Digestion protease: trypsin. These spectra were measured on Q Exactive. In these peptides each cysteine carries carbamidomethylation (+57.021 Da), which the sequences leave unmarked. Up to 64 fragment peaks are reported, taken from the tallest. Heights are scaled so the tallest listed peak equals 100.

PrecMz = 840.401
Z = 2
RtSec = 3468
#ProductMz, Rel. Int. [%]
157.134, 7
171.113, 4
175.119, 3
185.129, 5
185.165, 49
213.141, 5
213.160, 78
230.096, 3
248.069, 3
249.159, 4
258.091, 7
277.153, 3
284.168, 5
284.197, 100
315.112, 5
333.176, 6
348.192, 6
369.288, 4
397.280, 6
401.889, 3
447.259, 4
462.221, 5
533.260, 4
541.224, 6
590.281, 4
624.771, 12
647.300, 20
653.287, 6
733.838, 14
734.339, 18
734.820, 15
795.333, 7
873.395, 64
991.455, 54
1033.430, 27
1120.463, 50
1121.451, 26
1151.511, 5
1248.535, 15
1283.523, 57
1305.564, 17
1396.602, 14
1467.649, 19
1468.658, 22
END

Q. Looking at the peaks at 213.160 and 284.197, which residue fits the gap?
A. For a gap of 71.037, the match is alanine (A), with residue mass 71.037.

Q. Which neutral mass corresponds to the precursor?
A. 1678.787 Da. Working: subtract the proton mass 1.00728 from the m/z, then multiply by 2.

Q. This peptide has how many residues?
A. Residues: 16.

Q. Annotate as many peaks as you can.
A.
y3: 333.176
y4: 462.221
y5: 533.260
y6: 590.281
y7: 647.300
y9: 873.395
y10: 1033.430
y11: 1120.463
y12: 1283.523
y13: 1396.602
y14: 1467.649
b2: 213.160
b3: 284.197
b4: 397.280
a2: 185.165
a4: 369.288
int. AI-CO: 157.134
int. VA: 171.113
int. AI: 185.129
int. CP-CO: 230.096
int. SC: 248.069
int. IY-CO: 249.159
int. CP: 258.091
int. IY: 277.153
int. AIY: 348.192
int. VAIY: 447.259
int. PEGGAE: 541.224
y14 iso1: 1468.658

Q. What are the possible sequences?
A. IVAIYSCPEGGAEGEK
Confidence: secure, 99%
Alternative assignments: -
Further peaks fit a co-eluting peptide: IVYGPCPVCETETR (2+, m/z 840.89): y1 175.119, y6 795.333, y8 991.455, y10 1248.535, y11 1305.564